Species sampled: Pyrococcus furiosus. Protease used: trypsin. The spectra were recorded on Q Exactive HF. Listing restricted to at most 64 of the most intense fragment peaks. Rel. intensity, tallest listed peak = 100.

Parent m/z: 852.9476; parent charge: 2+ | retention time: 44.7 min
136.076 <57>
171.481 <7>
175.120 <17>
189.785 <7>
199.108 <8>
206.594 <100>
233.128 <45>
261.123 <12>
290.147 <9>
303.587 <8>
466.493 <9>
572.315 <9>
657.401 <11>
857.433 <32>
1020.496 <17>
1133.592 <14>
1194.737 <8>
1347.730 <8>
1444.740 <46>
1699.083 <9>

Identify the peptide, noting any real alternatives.
YPPTIIYPEVLEDR (confident)

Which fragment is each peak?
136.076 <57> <Y immonium>
171.481 <7> <n/a>
175.120 <17> <y1>
189.785 <7> <n/a>
199.108 <8> <int PT>
206.594 <100> <n/a>
233.128 <45> <a2>
261.123 <12> <b2>
290.147 <9> <y2>
303.587 <8> <n/a>
466.493 <9> <n/a>
572.315 <9> <b5>
657.401 <11> <n/a>
857.433 <32> <y7>
1020.496 <17> <y8>
1133.592 <14> <y9>
1194.737 <8> <n/a>
1347.730 <8> <y11>
1444.740 <46> <y12>
1699.083 <9> <n/a>

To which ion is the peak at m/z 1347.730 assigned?
The annotation at m/z 1347.730 is y11, which stands for the last 11 residues (TIIYPEVLEDR), charge 1+.